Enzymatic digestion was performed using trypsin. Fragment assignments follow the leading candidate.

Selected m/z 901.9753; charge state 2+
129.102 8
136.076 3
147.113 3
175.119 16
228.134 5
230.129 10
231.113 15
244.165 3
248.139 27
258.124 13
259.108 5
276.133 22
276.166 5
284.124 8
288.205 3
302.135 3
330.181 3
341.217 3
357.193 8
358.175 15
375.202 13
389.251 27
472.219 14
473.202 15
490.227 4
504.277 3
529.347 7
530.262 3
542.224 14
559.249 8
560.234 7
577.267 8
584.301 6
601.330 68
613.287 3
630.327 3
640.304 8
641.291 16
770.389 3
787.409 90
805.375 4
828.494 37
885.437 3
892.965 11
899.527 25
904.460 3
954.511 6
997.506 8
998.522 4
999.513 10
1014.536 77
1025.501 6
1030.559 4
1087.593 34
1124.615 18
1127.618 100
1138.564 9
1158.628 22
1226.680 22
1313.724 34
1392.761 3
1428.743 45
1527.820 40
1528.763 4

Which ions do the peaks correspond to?
175.119 y1 | 276.166 y2 | 389.251 y3 | 504.277 y4 | 601.330 y5 | 787.409 y6 | 1014.536 y8 | 1127.618 y9 | 1226.680 y10 | 1313.724 y11 | 1428.743 y12 | 1527.820 y13 | 276.133 b2 | 375.202 b3 | 490.227 b4 | 577.267 b5 | 584.301 y5-17 | 770.389 y6-17 | 997.506 y8-17 | 258.124 b2-18 | 259.108 b2-17 | 357.193 b3-18 | 358.175 b3-17 | 472.219 b4-18 | 473.202 b4-17 | 559.249 b5-18 | 560.234 b5-17 | 885.437 b8-18 | 998.522 b9-18 | 999.513 b9-17 | 248.139 a2 | 892.965 p-18^2 | 228.134 internal-IN | 284.124 internal-VDS-18 | 302.135 internal-VDS | 341.217 internal-INI

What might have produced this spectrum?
{"QFVDSVINIWPDLTR": "99%"}

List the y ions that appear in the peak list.
y1, y2, y3, y4, y5, y6, y8, y9, y10, y11, y12 and y13.